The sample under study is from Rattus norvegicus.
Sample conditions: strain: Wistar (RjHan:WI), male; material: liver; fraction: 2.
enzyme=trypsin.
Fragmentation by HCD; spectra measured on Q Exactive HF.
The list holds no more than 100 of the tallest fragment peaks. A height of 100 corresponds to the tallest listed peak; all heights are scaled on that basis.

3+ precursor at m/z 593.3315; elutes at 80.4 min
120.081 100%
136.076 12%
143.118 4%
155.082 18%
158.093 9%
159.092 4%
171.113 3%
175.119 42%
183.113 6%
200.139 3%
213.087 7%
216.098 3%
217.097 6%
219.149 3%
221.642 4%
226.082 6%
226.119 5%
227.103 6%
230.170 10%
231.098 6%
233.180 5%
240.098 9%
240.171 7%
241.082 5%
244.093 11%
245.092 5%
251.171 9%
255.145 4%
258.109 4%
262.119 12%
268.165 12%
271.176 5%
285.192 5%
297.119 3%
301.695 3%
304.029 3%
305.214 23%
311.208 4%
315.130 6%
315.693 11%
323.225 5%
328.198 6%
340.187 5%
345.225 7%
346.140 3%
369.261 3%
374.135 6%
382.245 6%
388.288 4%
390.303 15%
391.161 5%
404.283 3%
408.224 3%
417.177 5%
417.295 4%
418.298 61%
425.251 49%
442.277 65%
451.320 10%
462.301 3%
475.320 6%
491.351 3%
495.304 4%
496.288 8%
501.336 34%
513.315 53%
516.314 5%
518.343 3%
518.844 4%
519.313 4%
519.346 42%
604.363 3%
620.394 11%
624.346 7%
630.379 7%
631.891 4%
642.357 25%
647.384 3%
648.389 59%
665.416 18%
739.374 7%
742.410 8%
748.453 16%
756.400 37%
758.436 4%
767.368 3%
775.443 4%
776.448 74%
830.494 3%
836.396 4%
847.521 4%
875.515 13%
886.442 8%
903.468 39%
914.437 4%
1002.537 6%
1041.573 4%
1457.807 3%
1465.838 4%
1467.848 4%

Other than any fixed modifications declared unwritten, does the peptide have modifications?
Yes. To be listed: a TMTpro tag on the N-terminus.

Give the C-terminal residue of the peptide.
Arginine, written R.

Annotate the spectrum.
[(120.081, "Imm-F"), (143.118, "int. GI-CO"), (155.082, "int. PG"), (158.093, "y1-NH3"), (171.113, "int. GI"), (175.119, "y1"), (213.087, "int. TE-H2O"), (216.098, "int. NE-CO"), (221.642, "y4++"), (226.082, "int. NE-H2O"), (226.119, "int. APG"), (231.098, "int. TE"), (240.098, "int. EQ-H2O"), (244.093, "int. NE"), (258.109, "int. EQ"), (262.119, "int. FN"), (268.165, "int. PGI"), (271.176, "y2-NH3"), (297.119, "int. NEA-H2O"), (305.214, "whole tag"), (315.130, "int. NEA"), (328.198, "y3-NH3"), (345.225, "y3"), (390.303, "a1"), (391.161, "int. FNE"), (418.298, "b1"), (425.251, "y4-NH3"), (442.277, "y4"), (491.351, "a2"), (496.288, "y5-NH3"), (501.336, "b2-H2O"), (513.315, "y5"), (519.346, "b2"), (620.394, "a3"), (624.346, "y6-H2O"), (630.379, "b3-H2O"), (642.357, "y6"), (648.389, "b3"), (739.374, "y7-NH3"), (748.453, "a4"), (756.400, "y7"), (758.436, "b4-H2O"), (776.448, "b4"), (847.521, "a5"), (875.515, "b5"), (886.442, "y8-NH3"), (903.468, "y8"), (1002.537, "y9")]

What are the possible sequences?
[+304.2071]-LTEQVFNEAPGIR 99%

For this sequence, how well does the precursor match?
Calc. m/z 593.3304, error +1.8 ppm.

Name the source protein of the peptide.
Alanine aminotransferase 1 (Gpt, P25409), residues 392 to 404.